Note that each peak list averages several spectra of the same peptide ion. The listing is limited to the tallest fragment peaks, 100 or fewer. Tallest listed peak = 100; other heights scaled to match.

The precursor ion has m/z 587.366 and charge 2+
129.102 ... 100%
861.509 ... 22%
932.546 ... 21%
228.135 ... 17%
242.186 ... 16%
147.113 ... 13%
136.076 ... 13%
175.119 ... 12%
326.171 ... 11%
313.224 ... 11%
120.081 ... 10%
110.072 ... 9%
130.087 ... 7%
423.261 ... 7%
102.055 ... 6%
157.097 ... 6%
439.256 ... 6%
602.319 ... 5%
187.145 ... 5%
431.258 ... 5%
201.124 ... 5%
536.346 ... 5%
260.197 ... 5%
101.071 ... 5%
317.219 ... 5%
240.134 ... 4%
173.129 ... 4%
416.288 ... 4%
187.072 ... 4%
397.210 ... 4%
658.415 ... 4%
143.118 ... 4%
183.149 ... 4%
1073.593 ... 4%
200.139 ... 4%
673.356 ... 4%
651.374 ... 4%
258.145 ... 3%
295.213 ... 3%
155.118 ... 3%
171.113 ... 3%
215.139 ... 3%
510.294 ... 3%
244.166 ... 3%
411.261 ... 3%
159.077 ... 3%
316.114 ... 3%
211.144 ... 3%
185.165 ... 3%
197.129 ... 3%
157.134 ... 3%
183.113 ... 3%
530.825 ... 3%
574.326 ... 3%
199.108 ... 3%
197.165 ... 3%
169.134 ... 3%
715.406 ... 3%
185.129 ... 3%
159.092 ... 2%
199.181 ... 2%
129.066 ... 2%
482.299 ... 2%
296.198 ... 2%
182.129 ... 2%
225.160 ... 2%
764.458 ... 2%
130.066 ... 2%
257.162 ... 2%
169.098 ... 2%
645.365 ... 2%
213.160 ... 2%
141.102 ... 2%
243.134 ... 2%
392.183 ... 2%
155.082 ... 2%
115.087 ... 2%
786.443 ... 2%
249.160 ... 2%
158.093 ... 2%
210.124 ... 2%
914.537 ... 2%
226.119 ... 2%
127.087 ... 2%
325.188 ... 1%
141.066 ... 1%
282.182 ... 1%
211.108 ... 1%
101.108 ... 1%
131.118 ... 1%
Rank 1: LKAPLDIYLK (prob. 0.99)
Modifications: none
Share of listed intensity explained: 56%
Species: Escherichia coli
Fragment annotation: 129.102 y1-H2O, 861.509 y7, 932.546 y8, 242.186 b2, 147.113 y1, 136.076 Y immonium, 326.171 int(PLD), 313.224 b3, 130.087 y1-NH3, 423.261 y3, 439.256 int(PLDI), 602.319 int(PLDIY), 431.258 y7++, 536.346 y4, 260.197 y2, 397.210 int(APLD), 651.374 y5, 295.213 b3-H2O, 530.825 y9++, 715.406 int(PLDIYL), 296.198 b3-NH3, 225.160 b2-NH3, 764.458 y6, 392.183 int(DIY), 914.537 b8, 282.182 int(APL), 101.108 K immonium

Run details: Organism(s): Escherichia coli. Fragmentation type: HCD.